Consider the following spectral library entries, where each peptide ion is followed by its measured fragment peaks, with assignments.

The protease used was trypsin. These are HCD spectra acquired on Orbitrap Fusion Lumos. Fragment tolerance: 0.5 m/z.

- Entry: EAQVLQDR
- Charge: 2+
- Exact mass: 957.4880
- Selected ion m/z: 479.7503
ProductMz  rel. int. [%]  Ion
155.03  9
159.00  5
173.09  13  a2
175.06  13  y1
176.15  2
182.19  2
183.10  20  b2-H2O
184.11  3
200.07  12
201.08  7
209.96  2
242.15  4
257.19  3
258.10  3
266.23  5  y4++
273.02  2
275.33  2
283.12  4
288.15  5
290.16  9  y2
291.10  2
311.17  56  b3-H2O
312.15  8
324.33  2
329.16  11  b3
365.19  8
370.84  22  y6-H2O++
379.93  2
382.23  7
383.32  5
384.33  3
392.21  4
393.26  5
398.32  2
400.22  4
401.19  10  y3-NH3
410.24  7  b4-H2O
411.32  2
412.32  3
415.16  2
418.23  47  y3
419.22  9  y3 iso1
428.33  2  b4
467.19  2
471.35  2
514.30  6  y4-NH3
523.33  2  b5-H2O
531.33  100  y4
532.33  25  y4 iso1
559.32  6
613.28  3
630.42  66  y5
631.37  22  y5 iso1
632.16  2
669.44  4  b6
672.44  6
740.43  3  y6-H2O
741.46  13  y6-NH3
742.45  8  y6-NH3 iso1
758.51  23  y6
759.45  10  y6 iso1
783.59  3
801.47  9
829.52  2  y7
END
Probability correct: 0.99

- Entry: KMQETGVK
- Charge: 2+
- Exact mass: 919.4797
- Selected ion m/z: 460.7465
ProductMz  rel. int. [%]  Ion
167.11  5
184.12  4
212.17  3
215.13  8
225.17  4
242.24  3  b2-H2O
243.15  4  b2-NH3
246.24  4  y2
258.09  5
260.14  9  b2
303.24  7  y3
359.18  3
371.25  3  b3-NH3
381.20  3
388.12  4
389.15  4
399.19  4
404.29  19  y4
405.36  5  y4 iso1
416.31  4
417.22  3
442.30  3
443.40  10
444.36  3
452.38  70
453.31  4
470.27  3
497.31  4
498.25  3
499.34  3
500.30  3
515.29  7  y5-H2O
517.27  3  b4
533.33  14  y5
534.39  3  y5 iso1
547.26  4
600.39  2  b5-H2O
618.35  4  b5
629.40  2
643.41  12  y6-H2O
644.37  23  y6-NH3
645.35  6  y6-NH3 iso1
646.30  6
647.32  4
657.35  3  b6-H2O
658.32  8  b6-NH3
659.29  3  b6-NH3 iso1
661.42  52  y6
662.43  18  y6 iso1
663.26  3
675.38  15  b6
676.37  5  b6 iso1
746.43  9  a7
747.44  4
756.40  5  b7-H2O
757.44  8  b7-NH3
758.38  3  b7-NH3 iso1
774.53  18  b7
775.43  9
792.46  100  y7
793.45  50  y7 iso1
794.43  4
802.40  3
803.41  3
END
Probability correct: 0.99

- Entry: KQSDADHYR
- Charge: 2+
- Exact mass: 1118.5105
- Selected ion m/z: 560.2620
ProductMz  rel. int. [%]  Ion
175.10  11  y1
215.17  6
222.13  5
239.19  11  b2-H2O
240.12  15  b2-NH3
243.16  4
257.16  4  b2
326.16  4  b3-H2O
338.22  5  y2
404.21  4
413.78  4
432.35  4  y7++
441.67  4
444.40  4
453.50  4
459.29  7  b4
466.84  4
473.50  4
475.34  40  y3
476.38  13  y3 iso1
478.03  5
486.41  5
487.51  33
488.33  7
495.48  7
496.31  12  y8++
499.34  6
500.47  5
502.10  4
503.15  9
504.00  10
517.40  5
521.70  4
528.40  6
530.29  5  b5
534.13  8
534.92  5
538.02  5
542.47  30
543.36  21
551.54  71  parent-H2O++
552.30  22
590.26  8  y4
645.30  13  b6
661.35  28  y5
662.33  10  y5 iso1
776.44  17  y6
777.63  5  y6 iso1
845.27  5
846.37  6  y7-NH3
863.40  100  y7
864.44  53  y7 iso1
887.34  5
905.43  7
906.51  4
973.39  8  y8-H2O
974.42  23  y8-NH3
975.34  9  y8-NH3 iso1
991.45  55  y8
992.44  31  y8 iso1
1001.41  4
1002.48  6
1006.48  6
1007.57  4
END
Probability correct: 0.99

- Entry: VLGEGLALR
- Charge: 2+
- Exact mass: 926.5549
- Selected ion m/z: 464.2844
ProductMz  rel. int. [%]  Ion
169.10  2
171.08  2
173.16  2
175.14  4  y1
185.17  35  a2
186.15  4
187.10  2
193.15  4
199.12  2
211.17  2
213.19  10  b2
214.12  2
219.10  2
221.11  7
227.24  2
233.10  3
244.13  5
247.13  2
261.16  2
270.17  2
275.18  2
278.10  2
285.16  2
288.14  2
290.13  2
300.19  2
301.13  5
308.16  2
319.09  5
328.19  2
332.28  2
336.14  2
343.11  2
359.25  4  y3
360.29  3
361.17  5
362.19  3
375.16  2
393.21  3
414.58  3
418.26  2
419.44  4
429.29  2
431.11  3
436.25  3
440.28  2
446.38  2
447.32  3
455.53  2
472.39  2  y4
473.36  3
529.39  17  y5
530.37  4  y5 iso1
658.45  8  y6
659.38  2  y6 iso1
680.49  2
697.46  3  y7-H2O
698.41  2
702.38  2
715.45  100  y7
716.47  39  y7 iso1
717.50  2
828.54  18  y8
829.51  10  y8 iso1
END
Probability correct: 0.99